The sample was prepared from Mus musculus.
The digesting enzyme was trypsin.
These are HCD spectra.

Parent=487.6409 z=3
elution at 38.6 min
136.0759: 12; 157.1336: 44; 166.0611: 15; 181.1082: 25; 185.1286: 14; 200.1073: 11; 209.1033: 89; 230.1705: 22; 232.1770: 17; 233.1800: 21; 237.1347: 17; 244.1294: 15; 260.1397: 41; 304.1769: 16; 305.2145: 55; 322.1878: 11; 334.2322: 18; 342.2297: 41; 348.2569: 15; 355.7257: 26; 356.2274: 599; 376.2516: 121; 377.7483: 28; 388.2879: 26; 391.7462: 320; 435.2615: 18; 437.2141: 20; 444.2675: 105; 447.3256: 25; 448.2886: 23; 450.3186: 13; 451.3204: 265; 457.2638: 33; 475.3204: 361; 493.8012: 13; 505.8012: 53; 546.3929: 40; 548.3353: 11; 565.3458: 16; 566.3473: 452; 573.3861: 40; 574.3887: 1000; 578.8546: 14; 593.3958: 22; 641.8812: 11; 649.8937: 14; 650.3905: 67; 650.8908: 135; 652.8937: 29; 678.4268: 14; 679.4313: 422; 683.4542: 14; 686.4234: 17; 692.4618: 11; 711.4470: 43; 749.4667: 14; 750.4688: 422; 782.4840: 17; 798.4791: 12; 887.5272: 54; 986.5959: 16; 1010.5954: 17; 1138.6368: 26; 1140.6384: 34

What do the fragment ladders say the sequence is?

The precursor has m/z 487.6409 and charge 3+, which gives a neutral mass of 1459.901 Da.

y series, reading in from the C-terminus, initial value water plus a proton (19.018):
y1 451.3204: +432.3026 = K(+304.21)
y2 566.3473: +115.0269 = D
y3 679.4313: +113.0840 = L/I
y4 750.4688: +71.0375 = A
y5 887.5272: +137.0584 = H
y6 986.5959: +99.0687 = V
MH+ - last y ion: 474.31 = tentatively A + V, or G + L/I, after taking off the terminal +304.21, order unknown

From a start of one proton (1.007), the b ions read from the N-terminal end:
b1 376.2516: +375.2443 = A with the terminal +304.21
b2 475.3204: +99.0688 = V
b3 574.3887: +99.0683 = V
b4 711.4470: +137.0583 = H
b5 782.4840: +71.0370 = A
b7 1010.5954: +228.1114 = tentatively D + L/I, or E + V, or M + P, order unknown
The last b ion falls 432.30 short of MH+ minus water, which corresponds to K(+304.21)

It matches [TMTpro]-AVVHALDK[TMTpro], which is 1459.901 Da by calculation. Telling L from I takes more than these masses.

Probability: 99%
Fragment ions:
157.13 int AL-CO
181.11 int HA-CO
185.13 int AL
209.10 int HA
237.13 int VH
305.21 cleaved tag
322.19 int HAL
348.26 a1
356.23 b4²⁺
376.25 b1
391.75 b5²⁺
435.26 y5-H2O²⁺
437.21 int HALD
444.27 y5²⁺
447.33 a2
448.29 b6²⁺
451.32 y1
475.32 b2
493.80 y6²⁺
505.80 b7²⁺
546.39 a3
548.34 y2-H2O
566.35 y2
574.39 b3
679.43 y3
683.45 a4
711.45 b4
750.47 y4
782.48 b5
887.53 y5
986.60 y6
1010.60 b7